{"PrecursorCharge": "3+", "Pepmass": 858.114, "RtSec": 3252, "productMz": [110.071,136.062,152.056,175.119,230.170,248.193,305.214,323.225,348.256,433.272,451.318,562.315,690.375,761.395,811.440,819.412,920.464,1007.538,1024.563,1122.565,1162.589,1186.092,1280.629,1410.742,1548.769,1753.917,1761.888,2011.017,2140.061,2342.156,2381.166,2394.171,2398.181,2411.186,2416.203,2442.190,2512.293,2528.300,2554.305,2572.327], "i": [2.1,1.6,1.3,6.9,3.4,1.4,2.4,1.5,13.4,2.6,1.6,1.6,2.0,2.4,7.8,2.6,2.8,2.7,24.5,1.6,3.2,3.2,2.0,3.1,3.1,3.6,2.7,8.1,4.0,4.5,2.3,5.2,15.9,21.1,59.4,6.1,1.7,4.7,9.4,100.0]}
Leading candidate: (+304.21)-QEGAETLELSADGRPVTTHTR
Estimated probability: 90%
Intensity explained: 56%
Cleavages seen: 9 of 20
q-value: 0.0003
Residues whose order the peaks leave open: G3-A4, L7-E8, L9-D12, G13-R14, P15-T20
Annotated peaks:
175.12	y1
811.44	y7
1024.56	y9
1410.74	y13
1753.92	y16
2011.02	y19
2140.06	y20
433.27	b1
562.32	b2
690.38	b4
819.41	b5
920.46	b6
1162.59	b8
1548.77	b12
1761.89	b14
1007.54	y9-NH3
1122.57	y10-NH3
1280.63	y12-NH3
761.40	y14-H2O++
2381.17	b20-NH3
2572.33	precursor
110.07	imm. H
305.21	cleaved tag

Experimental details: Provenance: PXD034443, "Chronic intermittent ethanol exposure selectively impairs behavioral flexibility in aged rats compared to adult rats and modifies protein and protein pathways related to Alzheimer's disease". The analysed material came from Rattus norvegicus. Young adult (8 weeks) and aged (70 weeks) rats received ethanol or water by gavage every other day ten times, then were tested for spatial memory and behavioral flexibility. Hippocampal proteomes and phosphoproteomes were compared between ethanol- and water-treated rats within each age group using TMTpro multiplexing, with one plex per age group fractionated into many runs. The proteins underwent trypsin digestion. Note that the instrument was Q Exactive HF.